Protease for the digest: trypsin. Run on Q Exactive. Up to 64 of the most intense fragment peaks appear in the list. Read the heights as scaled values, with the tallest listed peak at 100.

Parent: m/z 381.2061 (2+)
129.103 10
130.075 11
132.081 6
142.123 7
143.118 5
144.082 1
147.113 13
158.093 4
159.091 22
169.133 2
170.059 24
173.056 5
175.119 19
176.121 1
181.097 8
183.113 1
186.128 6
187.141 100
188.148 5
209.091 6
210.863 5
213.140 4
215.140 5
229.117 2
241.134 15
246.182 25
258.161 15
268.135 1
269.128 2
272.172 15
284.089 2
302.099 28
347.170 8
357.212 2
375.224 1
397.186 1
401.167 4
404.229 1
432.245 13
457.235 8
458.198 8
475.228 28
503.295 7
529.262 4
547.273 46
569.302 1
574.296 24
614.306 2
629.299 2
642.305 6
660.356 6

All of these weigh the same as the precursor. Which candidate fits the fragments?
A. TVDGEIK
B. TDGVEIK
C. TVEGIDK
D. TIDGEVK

Candidate D. Matched b and y fragment ions: 2 for A, 2 for B, 4 for C and 7 for D.

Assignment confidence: 99%
Assignments: 129.103 y1-H2O, 147.113 y1, 215.140 b2, 246.182 y2, 284.089 DGE-H2O internal, 302.099 DGE internal, 357.212 y3-H2O, 375.224 y3, 401.167 DGEV internal, 432.245 y4, 529.262 y5-H2O, 547.273 y5, 660.356 y6